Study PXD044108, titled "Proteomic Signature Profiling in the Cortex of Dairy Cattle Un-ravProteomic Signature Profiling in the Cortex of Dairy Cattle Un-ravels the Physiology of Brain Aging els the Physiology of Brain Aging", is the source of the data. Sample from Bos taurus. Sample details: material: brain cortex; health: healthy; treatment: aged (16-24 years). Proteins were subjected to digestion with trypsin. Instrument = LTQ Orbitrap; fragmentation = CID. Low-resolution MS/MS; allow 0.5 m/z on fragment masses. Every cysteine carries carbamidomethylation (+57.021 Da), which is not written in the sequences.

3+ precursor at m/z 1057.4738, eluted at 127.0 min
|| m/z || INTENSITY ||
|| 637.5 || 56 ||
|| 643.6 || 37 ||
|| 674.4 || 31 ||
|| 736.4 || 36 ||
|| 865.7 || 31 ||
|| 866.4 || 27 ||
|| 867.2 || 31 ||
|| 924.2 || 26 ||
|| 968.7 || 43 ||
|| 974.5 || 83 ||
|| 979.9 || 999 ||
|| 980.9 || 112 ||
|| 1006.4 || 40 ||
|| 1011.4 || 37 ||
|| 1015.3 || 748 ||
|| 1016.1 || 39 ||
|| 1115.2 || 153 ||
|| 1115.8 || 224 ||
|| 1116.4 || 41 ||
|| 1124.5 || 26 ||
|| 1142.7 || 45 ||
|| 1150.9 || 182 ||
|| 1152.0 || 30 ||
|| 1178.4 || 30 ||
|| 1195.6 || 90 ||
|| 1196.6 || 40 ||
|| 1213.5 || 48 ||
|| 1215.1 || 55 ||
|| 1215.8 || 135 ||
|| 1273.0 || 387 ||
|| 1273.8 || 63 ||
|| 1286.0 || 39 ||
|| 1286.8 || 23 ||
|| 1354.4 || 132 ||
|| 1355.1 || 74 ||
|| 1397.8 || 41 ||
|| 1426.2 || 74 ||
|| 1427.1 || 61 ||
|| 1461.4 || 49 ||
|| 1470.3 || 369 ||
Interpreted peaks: 637.5 is y5, 643.6 is y10²⁺, 736.4 is y6, 865.7 is y7, 974.5 is y26-H2O³⁺, 979.9 is y16²⁺, 1015.3 is y17²⁺, 1115.2 is y19²⁺, 1124.5 is b11-H2O, 1142.7 is b11, 1150.9 is y20²⁺, 1195.6 is b12-H2O, 1196.6 is b12-H2O M+1, 1213.5 is b12, 1215.1 is y21²⁺, 1273.0 is y22²⁺, 1354.4 is y23²⁺, 1397.8 is y24²⁺
Best match: TMSGSYDEASLAPEETTDSFWEVGNYKR
ID confidence: confident, 99%
Modifications: none | Formula: C137H200N34O51S | Monoisotopic mass: 3169.3822 Da | Error: +5.5 ppm | Matched intensity: 67% | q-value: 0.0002 | Protein match: Protein kinase C and casein kinase substrate in neurons protein 1 (PACSIN1, A0AAF6Z274) | Species: Bos taurus | Observed mass: 3169.400 Da | Order not shown by the fragments: T1-G4, S10-L11, P13-D18, S19-W21, G24-R28